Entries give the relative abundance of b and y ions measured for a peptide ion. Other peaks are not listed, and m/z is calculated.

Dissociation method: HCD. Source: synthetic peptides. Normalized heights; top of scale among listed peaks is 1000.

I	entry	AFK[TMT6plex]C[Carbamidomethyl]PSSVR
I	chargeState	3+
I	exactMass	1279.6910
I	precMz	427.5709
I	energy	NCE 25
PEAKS
736.401;70(b4)  705.335;160(y6)
605.334;30(y8²⁺)  576.371;440(b3)
545.304;1000(y5)  531.800;610(y7²⁺)
448.251;140(y4)  417.231;10(b5²⁺)
368.704;50(b4²⁺)  361.219;40(y3)
353.171;110(y6²⁺)  288.689;140(b3²⁺)
273.156;200(y5²⁺)  219.113;180(b2)
175.119;70(y1)

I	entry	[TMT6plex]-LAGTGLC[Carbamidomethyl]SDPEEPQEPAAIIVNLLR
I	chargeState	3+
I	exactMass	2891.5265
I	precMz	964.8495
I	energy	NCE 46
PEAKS
1433.848;220(y13)  1208.736;140(y11)
1104.556;530(b9)  1079.693;870(y10)
989.529;90(b8)  982.641;160(y9)
911.604;190(y8)  902.497;180(b7)
840.567;120(y7)  742.466;470(b6)
727.482;280(y6)  629.382;1000(b5)
614.398;190(y5)  572.361;470(b4)
515.330;150(y4)  471.313;390(b3)
414.291;540(b2)  401.287;130(y3)
343.254;810(b1)  288.203;80(y2)
175.119;590(y1)

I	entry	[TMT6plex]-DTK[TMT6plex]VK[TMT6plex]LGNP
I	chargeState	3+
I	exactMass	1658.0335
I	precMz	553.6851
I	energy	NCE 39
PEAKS
902.571;52(b4)  856.545;86(y6)
803.503;52(b3)  772.492;207(b8²⁺)
757.477;155(y5)  657.929;638(y8²⁺)
630.418;172(b5²⁺)  607.405;86(y7²⁺)
451.789;224(b4²⁺)  446.245;138(b2)
402.255;276(b3²⁺)  400.219;34(y4)
345.197;1000(b1)  287.135;17(y3)
230.114;69(y2)  116.071;620(y1)

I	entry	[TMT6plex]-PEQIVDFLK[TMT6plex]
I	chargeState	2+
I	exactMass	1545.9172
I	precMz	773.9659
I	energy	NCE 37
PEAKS
1171.656;190(b8)  1091.666;80(y7)
1058.572;230(b7)  963.608;160(y6)
911.504;700(b6)  850.524;270(y5)
796.477;170(b5)  751.455;230(y4)
697.408;280(b4)  636.428;630(y3)
584.324;450(b3)  489.360;230(y2)
456.266;320(b2)  376.276;1000(y1)

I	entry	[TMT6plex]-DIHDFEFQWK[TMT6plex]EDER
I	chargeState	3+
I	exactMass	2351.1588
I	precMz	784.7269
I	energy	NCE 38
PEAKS
1366.695;30(y8)  1261.605;20(b8)
1133.547;20(b7)  1091.568;30(y6)
1089.531;30(b13²⁺)  1025.010;140(b12²⁺)
1004.492;50(y13²⁺)  986.478;80(b6)
967.496;20(b11²⁺)  947.950;40(y12²⁺)
905.489;30(y5)  902.975;20(b10²⁺)
879.420;50(y11²⁺)  857.435;60(b5)
821.907;130(y10²⁺)  748.373;20(y9²⁺)
710.367;290(b4)  683.851;70(y8²⁺)
631.306;20(b8²⁺)  610.317;10(y7²⁺)
595.340;100(b3)  548.231;30(y4)
546.288;20(y6²⁺)  493.743;150(b6²⁺)
458.281;220(b2)  453.248;10(y5²⁺)
429.221;80(b5²⁺)  419.188;50(y3)
355.687;340(b4²⁺)  345.197;530(b1)
304.162;1000(y2)  298.174;100(b3²⁺)
175.119;340(y1)

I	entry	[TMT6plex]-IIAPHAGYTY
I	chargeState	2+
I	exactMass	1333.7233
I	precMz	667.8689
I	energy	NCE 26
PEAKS
1052.609;20(b8)  992.484;40(y9)
889.546;60(b7)  879.400;20(y8)
832.524;110(b6)  808.362;90(y7)
761.487;420(b5)  711.310;30(y6)
624.428;120(b4)  577.332;550(b9²⁺)
574.251;80(y5)  527.375;310(b3)
526.808;860(b8²⁺)  456.338;90(b2)
446.192;20(y3)  445.276;1000(b7²⁺)
416.766;410(b6²⁺)  381.247;580(b5²⁺)
343.254;90(b1)  283.129;140(y2)

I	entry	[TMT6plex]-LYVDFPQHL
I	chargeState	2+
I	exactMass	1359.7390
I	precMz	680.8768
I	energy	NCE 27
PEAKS
1092.593;510(b7)  1018.499;20(y8)
964.534;30(b6)  867.481;390(b5)
756.367;20(y6)  720.413;840(b4)
641.341;530(y5)  615.329;800(b8²⁺)
605.386;70(b3)  506.318;50(b2)
494.272;300(y4)  397.219;50(y3)
343.254;90(b1)  269.161;1000(y2)

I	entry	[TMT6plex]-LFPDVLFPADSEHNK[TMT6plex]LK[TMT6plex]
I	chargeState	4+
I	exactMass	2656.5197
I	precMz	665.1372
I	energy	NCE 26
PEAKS
1061.623;130(b7)  929.035;22(y12²⁺)
914.555;283(b6)  872.493;174(y11²⁺)
801.471;239(b5)  798.959;1000(y10²⁺)
750.433;65(y9²⁺)  714.914;43(y8²⁺)
702.402;87(b4)  657.401;43(y7²⁺)
581.998;174(y11³⁺)  549.363;43(y5²⁺)
532.975;500(y10³⁺)